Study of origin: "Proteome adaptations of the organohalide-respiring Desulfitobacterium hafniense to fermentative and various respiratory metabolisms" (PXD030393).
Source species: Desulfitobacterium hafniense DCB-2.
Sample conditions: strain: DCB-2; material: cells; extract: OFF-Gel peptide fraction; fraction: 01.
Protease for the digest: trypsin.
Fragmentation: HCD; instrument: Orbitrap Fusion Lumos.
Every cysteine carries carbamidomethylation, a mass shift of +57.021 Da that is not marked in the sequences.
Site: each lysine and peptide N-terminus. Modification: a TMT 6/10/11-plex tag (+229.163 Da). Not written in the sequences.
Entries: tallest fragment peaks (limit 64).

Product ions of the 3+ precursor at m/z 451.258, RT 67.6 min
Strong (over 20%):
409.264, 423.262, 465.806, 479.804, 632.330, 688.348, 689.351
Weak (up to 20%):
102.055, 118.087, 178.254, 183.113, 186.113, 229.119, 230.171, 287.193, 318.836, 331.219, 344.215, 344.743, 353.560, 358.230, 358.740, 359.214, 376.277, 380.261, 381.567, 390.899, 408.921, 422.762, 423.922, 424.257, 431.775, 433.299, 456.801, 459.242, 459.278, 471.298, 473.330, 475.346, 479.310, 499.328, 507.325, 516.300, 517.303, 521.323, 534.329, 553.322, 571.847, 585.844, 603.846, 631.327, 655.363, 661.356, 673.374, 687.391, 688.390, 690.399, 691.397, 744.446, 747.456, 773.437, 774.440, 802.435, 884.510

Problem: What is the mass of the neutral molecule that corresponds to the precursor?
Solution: 1350.752 Da, obtained as 3 × (m/z − 1.00728).

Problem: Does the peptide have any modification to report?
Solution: Yes, oxidation on M5.

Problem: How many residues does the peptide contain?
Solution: The peptide is 7 residues long.

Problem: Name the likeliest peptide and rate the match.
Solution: EKEIM(ox)EV (prob. 99%)

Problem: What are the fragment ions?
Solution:
mz,ion
102.055,imm E
118.087,y1
229.119,y2-H2O
230.171,tag ion
331.219,a1
358.740,b2(2+)
359.214,b1
423.262,b3(2+)
479.804,b4(2+)
553.322,b5(2+)

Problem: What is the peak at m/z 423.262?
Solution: For m/z 423.262, the assignment is b3(2+): the first 3 residues (EKE), charge 2+.